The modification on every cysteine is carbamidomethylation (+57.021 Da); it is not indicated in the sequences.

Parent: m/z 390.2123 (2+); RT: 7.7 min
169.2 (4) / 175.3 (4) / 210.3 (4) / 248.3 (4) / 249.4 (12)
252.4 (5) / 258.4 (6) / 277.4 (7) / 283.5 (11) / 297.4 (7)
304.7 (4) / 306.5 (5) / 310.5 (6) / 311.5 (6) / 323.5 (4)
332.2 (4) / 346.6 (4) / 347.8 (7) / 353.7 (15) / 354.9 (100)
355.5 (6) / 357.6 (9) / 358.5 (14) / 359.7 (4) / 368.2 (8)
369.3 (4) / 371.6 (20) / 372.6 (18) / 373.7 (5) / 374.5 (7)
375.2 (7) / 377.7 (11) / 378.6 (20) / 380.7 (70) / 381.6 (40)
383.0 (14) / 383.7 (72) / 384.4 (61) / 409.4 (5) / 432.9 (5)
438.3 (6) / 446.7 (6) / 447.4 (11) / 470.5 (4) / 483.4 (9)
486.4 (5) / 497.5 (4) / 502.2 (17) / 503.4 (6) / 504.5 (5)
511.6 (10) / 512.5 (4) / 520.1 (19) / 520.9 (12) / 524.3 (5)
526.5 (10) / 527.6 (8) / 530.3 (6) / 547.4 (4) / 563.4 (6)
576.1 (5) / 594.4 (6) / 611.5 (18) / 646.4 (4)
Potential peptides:
  APQCLGK(+6.02) | 0.95
Intensity explained: 16% | From protein: Heterogeneous nuclear ribonucleoprotein U (HNRNPU, Q00839)
What each peak is:
- 169.2: b2
- 354.9: y6^2+
- 483.4: y4
- 611.5: y5

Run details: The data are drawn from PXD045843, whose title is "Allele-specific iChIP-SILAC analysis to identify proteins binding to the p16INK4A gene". Taxonomy: Homo sapiens. Conditions of this sample: strain: HCT116; material: cells; treatment: anti-FLAG immunoprecipitation (iChIP of p16INK4A locus). Peptides were produced with trypsin as the protease. Mass spectrometer LTQ Orbitrap Velos, fragmentation CID. Low-resolution MS/MS; allow 0.5 m/z on fragment masses.